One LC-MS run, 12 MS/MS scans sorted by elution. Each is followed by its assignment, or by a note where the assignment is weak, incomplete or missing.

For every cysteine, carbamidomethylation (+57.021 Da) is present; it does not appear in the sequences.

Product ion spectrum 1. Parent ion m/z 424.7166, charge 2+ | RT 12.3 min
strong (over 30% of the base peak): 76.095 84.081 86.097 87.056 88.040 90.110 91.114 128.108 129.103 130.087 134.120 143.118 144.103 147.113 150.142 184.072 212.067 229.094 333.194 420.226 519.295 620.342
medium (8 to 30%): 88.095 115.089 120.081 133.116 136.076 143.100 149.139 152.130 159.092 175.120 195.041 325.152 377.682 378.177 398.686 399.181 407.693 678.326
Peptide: NNTVSWK
Conf.: very likely
Annotated peaks:
* 147.113 = y1
* 333.194 = y2
* 420.226 = y3
* 519.295 = y4
* 620.342 = y5
* 229.094 = b2
* 129.103 = y1-H2O
* 130.087 = y1-NH3
* 212.067 = b2-NH3
* 87.056 = a1
* 84.081 = immonium K-NH3
* 159.092 = immonium W

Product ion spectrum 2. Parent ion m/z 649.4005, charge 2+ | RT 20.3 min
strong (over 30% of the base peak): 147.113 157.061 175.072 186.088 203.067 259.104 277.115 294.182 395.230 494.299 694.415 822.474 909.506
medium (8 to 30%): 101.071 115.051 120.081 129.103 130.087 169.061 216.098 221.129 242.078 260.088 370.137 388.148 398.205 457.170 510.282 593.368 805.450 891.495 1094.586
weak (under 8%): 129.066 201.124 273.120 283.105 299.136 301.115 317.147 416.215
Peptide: no confident match

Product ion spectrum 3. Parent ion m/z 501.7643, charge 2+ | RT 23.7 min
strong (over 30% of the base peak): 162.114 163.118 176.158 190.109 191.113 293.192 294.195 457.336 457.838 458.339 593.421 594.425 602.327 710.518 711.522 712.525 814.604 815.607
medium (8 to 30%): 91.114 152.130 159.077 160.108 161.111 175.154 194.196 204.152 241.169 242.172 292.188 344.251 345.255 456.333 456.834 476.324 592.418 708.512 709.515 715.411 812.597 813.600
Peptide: EGTIIEQGR
Conf.: likely
Annotated peaks:
* 602.327 = y5
* 715.411 = y6
* 159.077 = a2

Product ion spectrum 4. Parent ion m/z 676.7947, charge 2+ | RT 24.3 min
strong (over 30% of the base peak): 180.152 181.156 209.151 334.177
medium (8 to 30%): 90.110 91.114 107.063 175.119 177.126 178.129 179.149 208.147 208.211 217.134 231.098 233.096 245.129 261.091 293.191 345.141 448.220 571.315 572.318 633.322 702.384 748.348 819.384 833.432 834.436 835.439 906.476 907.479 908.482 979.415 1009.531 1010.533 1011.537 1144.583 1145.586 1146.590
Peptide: EMICADTVEER
Conf.: very likely
Annotated peaks:
* 175.119 = y1
* 633.322 = y5
* 748.348 = y6
* 819.384 = y7
* 979.415 = y8
* 261.091 = b2
* 233.096 = a2

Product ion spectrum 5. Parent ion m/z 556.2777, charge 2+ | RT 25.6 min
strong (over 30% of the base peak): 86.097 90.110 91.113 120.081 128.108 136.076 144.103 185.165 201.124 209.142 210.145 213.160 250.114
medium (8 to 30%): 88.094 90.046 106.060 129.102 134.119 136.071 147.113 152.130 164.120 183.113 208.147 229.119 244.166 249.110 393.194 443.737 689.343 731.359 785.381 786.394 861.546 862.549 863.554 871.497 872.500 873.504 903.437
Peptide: TSSALLCMTK
Conf.: long shot
Annotated peaks:
* 147.113 = y1
* 129.102 = y1-H2O
* 86.097 = immonium L/I

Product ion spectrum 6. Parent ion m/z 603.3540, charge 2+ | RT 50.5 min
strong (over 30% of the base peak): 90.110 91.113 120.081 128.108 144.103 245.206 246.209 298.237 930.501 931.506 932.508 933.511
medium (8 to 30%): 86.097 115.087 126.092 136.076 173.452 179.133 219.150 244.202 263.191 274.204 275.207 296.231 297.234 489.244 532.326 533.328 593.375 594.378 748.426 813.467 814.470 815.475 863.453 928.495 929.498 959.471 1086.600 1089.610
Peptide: no confident match

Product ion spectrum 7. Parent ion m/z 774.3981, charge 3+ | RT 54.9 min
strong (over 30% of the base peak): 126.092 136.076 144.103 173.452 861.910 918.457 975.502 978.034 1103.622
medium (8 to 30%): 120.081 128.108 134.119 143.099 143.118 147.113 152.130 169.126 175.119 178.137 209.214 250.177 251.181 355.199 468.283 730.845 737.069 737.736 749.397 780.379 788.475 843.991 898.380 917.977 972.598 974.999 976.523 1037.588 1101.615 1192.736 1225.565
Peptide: LGTTIIYVTHDQTEAMTLGTR
Conf.: very likely
Annotated peaks:
* 175.119 = y1
* 749.397 = y7
* 730.845 = y13 2+
* 780.379 = y14 2+
* 861.910 = y15 2+
* 918.457 = y16 2+
* 974.999 = y17 2+
* 355.199 = b4-H2O
* 468.283 = b5-H2O
* 143.118 = a2
* 136.076 = immonium Y
* 975.502 = y17 2+ iso1

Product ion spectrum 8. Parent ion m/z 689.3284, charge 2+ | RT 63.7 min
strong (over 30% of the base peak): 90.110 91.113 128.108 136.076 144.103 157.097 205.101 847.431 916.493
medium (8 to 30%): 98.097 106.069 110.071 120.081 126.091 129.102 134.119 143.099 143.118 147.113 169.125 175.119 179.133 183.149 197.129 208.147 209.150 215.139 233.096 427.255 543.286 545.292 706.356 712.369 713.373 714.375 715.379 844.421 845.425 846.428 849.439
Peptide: TMNDPIADMLTR
Conf.: likely
Annotated peaks:
* 175.119 = y1
* 706.356 = y6
* 916.493 = y8
* 233.096 = b2
* 205.101 = a2

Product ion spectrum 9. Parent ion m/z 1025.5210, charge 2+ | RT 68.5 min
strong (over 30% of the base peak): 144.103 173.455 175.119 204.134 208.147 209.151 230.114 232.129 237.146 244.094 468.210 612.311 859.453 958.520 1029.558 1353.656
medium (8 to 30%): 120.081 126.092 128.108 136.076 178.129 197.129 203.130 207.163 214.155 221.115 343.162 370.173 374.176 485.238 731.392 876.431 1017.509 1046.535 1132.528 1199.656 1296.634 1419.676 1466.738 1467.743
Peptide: QIDAVLNSYGIASIEEAEK
Conf.: toss-up
Annotated peaks:
* 876.431 = y8
* 1046.535 = y10
* 1296.634 = y12
* 214.155 = a2
* 136.076 = immonium Y
Further peaks fit a co-eluting peptide: TQSAFSDDGLAVGAGLEDLGK [z=2] - y2 204.134, b2 230.114, y7 731.392, y9 859.453, y10 958.520, y11 1029.558, y13 1199.656

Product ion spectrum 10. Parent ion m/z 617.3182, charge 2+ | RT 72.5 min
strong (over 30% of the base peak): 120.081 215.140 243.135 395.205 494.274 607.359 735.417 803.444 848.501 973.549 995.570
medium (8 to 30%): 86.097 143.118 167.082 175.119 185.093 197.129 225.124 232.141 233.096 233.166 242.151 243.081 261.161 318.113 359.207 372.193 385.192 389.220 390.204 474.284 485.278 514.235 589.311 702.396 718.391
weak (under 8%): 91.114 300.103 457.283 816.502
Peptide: EMGITLDWIR
Conf.: near certain
Annotated peaks:
* 175.119 = y1
* 474.284 = y3
* 589.311 = y4
* 702.396 = y5
* 803.444 = y6
* 973.549 = y8
* 318.113 = b3
* 243.081 = b2-H2O
* 300.103 = b3-H2O
* 514.235 = b5-H2O
* 233.096 = a2
* 86.097 = immonium L/I

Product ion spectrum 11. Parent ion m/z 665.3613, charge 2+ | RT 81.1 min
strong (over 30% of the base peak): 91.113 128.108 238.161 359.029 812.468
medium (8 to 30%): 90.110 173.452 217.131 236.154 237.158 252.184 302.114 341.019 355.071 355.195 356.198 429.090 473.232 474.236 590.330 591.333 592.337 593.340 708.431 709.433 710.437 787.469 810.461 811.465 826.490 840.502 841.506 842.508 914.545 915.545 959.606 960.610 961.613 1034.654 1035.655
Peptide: DWLQAIESVIR
Conf.: long shot
Annotated peaks:
* 787.469 = y7
* 302.114 = b2

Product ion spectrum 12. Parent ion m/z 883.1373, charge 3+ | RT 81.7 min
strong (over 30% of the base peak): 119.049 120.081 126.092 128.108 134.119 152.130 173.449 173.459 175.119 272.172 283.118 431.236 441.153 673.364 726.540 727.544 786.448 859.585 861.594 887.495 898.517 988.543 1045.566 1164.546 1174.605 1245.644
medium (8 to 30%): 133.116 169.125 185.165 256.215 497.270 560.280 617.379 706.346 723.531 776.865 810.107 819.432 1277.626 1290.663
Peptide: VSVGATVTIMSAATLAEGTTIIENAAR
Conf.: very likely
Annotated peaks:
* 175.119 = y1
* 431.236 = y4
* 560.280 = y5
* 673.364 = y6
* 786.448 = y7
* 887.495 = y8
* 988.543 = y9
* 1045.566 = y10
* 1174.605 = y11
* 1245.644 = y12
* 497.270 = b6-H2O

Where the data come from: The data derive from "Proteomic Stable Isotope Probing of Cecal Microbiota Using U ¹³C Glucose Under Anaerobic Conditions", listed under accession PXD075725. Sample details: organism: mouse cecal microbiota; treatment: 100% U-13C glucose labelling; medium: deoxygenated M9 medium with 0.3 g/L sodium thioglycolate; setting: anaerobic incubation. The protease used was trypsin. Setup: Orbitrap Fusion Lumos, HCD.